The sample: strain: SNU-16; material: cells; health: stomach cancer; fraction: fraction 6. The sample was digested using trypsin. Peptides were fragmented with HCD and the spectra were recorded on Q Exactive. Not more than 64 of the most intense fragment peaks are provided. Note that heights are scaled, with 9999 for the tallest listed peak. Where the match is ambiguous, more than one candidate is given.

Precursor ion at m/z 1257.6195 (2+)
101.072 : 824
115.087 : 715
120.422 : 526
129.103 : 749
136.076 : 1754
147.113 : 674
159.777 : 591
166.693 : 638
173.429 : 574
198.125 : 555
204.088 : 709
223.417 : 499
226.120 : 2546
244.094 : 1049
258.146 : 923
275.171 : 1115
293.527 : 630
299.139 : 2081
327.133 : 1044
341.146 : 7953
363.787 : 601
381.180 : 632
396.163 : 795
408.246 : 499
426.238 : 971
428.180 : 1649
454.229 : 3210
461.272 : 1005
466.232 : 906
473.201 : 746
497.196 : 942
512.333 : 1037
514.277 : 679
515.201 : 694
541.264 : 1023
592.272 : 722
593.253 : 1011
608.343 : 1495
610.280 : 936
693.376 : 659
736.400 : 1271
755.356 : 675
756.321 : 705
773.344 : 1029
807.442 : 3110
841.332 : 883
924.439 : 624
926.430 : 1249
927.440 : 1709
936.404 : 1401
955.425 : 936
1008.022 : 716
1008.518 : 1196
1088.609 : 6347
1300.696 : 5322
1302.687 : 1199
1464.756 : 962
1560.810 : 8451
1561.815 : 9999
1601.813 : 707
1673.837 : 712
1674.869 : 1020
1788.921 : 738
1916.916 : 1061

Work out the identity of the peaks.
147.113 -> y1 +K, 275.171 -> y2 +Q, 461.272 -> y4 +SV, 608.343 -> y5 +F, 736.400 -> y6 +Q, 807.442 -> y7 +A, 1088.609 -> y10 +PAI, 1300.696 -> y12 +PD, 1560.810 -> y14 +PY, 1788.921 -> y16 +DL, 327.133 -> b2 +YY, 841.332 -> b7, 129.103 -> y1-18, 258.146 -> y2-17, 396.163 -> b3-18, 936.404 -> b8-18, 299.139 -> a2, 341.146 -> int(PQD), 381.180 -> int(PDPA), 428.180 -> int(SPQD), 454.229 -> int(PQDL), 473.201 -> int(PYPD), 101.072 -> imm(Q), 136.076 -> imm(Y), 1561.815 -> y14 iso1

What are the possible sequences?
YYSSPQDLPYPDPAIAQFSVQK
Posterior probability: 0.99
Alternatives: none in contention

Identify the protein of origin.
Heat shock 70 kDa protein 4 (HSPA4, P34932), residues 445 to 466.

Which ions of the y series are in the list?
y1, y2, y4, y5, y6, y7, y10, y12, y14 and y16.